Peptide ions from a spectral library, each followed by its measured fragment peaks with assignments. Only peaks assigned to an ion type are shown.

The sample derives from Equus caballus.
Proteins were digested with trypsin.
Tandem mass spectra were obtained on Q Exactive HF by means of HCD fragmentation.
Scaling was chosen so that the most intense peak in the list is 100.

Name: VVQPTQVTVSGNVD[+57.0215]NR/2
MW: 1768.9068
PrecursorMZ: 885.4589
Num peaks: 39
101.071 42 imm. Q
171.113 5 PT-CO internal
171.149 33 a2
175.119 15 y1
181.097 4 PT-H2O internal
199.109 6 PT internal
199.144 29 b2
200.141 6 VQ-CO internal
212.104 3 TQ-H2O internal
226.119 6 QP internal
228.134 12 VQ internal
230.113 12 TQ internal
289.163 4 y2
309.155 20 QPT-H2O internal
311.172 5 TQV-H2O internal
327.167 29 QPT internal
327.205 21 b3
329.184 5 TQV internal
426.234 20 VQPT internal
444.183 3 y3-NH3
461.208 8 y3
525.306 6 b5
560.280 4 y4
614.310 5 y11-H2O²⁺
653.361 5 b6
674.315 6 y5
722.368 9 y13²⁺
731.342 27 y6
777.386 33 y14-H2O²⁺
818.373 74 y7
917.444 36 y8
1018.490 100 y9
1100.541 4 y10-NH3
1117.559 39 y10
1245.611 16 y11
1346.672 13 y12
1425.715 6 y13-H2O
1426.706 7 y13-NH3
1443.717 78 y13
Reliability: fairly high, 90%

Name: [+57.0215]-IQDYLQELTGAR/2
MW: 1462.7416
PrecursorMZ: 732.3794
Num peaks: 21
101.071 16 imm. Q
102.055 10 imm. E
136.076 36 imm. Y
143.118 100 a1
171.113 7 b1
175.119 23 y1
230.115 9 TGA internal
299.172 15 b2
303.178 7 y3
404.227 6 y4
414.197 22 b3
517.310 8 y5
577.263 7 b4
646.346 13 y6
774.411 18 y7
887.494 17 y8
1050.550 20 y9
1165.584 48 y10
1276.621 7 y11-NH3
1277.619 9 y11-NH3 iso1
1293.637 15 y11
Reliability: fairly high, 85%

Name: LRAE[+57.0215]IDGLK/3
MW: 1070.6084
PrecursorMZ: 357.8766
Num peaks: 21
112.087 8 imm. R-NH3
129.102 56 y1-H2O
130.086 44 y1-NH3
147.113 73 y1
242.185 5 y2-H2O
253.166 50 b2-NH3
255.146 7 b4-H2O²⁺
260.197 17 y2
264.149 6 b4²⁺
270.193 32 b2
312.178 10 b5-NH3²⁺
313.234 16 a3
317.219 64 y3
324.202 4 b3-NH3
341.230 42 b3
414.236 35 y4-H2O
432.246 60 y4
479.769 8 y8²⁺
499.298 44 a4
527.294 100 b4
812.422 5 b7
Reliability: fairly high, 90%